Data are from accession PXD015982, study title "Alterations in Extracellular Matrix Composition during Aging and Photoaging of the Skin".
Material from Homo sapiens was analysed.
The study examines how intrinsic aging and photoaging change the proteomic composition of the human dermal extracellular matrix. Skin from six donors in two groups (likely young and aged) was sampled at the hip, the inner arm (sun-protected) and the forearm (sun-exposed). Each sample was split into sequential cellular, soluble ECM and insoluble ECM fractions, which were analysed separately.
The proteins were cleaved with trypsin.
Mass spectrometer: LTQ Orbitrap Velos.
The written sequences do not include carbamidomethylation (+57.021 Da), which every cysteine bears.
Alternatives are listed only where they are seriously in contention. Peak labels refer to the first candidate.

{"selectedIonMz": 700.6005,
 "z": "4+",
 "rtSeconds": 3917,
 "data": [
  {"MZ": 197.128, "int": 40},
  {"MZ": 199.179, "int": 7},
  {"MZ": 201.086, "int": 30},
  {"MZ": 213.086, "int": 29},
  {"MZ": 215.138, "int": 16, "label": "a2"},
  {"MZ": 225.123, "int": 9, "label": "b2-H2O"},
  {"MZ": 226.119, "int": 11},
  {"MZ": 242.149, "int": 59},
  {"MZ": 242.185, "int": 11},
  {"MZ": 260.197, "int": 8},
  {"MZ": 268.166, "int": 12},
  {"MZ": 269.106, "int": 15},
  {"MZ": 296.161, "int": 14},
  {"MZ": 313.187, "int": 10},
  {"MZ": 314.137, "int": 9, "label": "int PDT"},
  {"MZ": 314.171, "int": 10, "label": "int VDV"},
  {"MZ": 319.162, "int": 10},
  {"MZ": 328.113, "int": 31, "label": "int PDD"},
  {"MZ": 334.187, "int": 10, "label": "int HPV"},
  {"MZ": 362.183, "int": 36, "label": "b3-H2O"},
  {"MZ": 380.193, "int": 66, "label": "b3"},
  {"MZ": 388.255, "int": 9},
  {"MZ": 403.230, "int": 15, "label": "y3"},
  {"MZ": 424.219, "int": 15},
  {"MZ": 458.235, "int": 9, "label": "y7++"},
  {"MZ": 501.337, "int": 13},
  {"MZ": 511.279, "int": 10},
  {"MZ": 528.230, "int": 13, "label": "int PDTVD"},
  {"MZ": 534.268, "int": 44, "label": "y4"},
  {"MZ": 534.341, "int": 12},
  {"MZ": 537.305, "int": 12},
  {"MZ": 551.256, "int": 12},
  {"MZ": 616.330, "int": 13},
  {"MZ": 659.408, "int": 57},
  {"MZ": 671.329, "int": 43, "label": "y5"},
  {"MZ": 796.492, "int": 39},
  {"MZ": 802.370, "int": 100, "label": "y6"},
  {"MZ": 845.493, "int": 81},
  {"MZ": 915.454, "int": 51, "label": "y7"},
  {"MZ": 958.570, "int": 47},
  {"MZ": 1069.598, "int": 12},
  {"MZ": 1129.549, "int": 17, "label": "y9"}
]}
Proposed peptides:
- ELHPVLKNPDDPDTVDVIMHMLDR	0.90
Modifications: none
Molecular formula: C121H195N33O39S2
Theoretical neutral mass: 2798.3731 Da
Precursor error: -0.1 ppm
Share of listed intensity explained: 45%
Source protein: Filaggrin-2 (FLG2, Q5D862)
Protein positions: 40-63
Organism: Homo sapiens
Precursor neutral mass: 2798.373 Da